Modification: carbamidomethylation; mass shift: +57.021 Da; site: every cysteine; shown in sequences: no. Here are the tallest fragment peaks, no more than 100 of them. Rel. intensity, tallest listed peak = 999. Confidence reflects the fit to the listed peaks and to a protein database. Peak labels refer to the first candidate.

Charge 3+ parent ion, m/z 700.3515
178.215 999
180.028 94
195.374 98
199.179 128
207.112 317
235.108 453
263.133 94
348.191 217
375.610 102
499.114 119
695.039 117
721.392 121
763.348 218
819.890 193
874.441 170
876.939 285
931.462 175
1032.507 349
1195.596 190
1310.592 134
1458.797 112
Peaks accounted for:
- y6, 874.441
- y7, 931.462
- y8, 1032.507
- y10, 1310.592
- y12²⁺, 763.348
- y13²⁺, 819.890
- b2, 235.108
- b3, 348.191
- a2, 207.112
Candidate sequences:
  AYILLSQDYTGK[GG]EEQAR	0.99
Modified residues: a diglycine remnant of ubiquitin on K12 | Calculated mass: 2098.0331 Da | Mass error: -0.2 ppm | Intensity explained: 48% | Cleavages seen: 8 of 16 | From protein: Ski oncogene (SKI, P12755) | Observed mass: 2098.033 Da | Order taken from the database: A1-Y2, S6-Q7, D8-Y9, K12-R17

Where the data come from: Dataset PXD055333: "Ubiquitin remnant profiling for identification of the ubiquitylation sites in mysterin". The sample was sourced from Homo sapiens. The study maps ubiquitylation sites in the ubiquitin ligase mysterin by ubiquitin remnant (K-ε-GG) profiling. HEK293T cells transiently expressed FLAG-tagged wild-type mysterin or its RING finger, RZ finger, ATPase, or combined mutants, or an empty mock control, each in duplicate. Sample conditions: strain: HEK293T; material: cells; extract: K-ε-GG ubiquitin remnant peptide enrichment. Digestion enzyme: trypsin. Peptides were fragmented with HCD and the spectra were recorded on Orbitrap Fusion Lumos.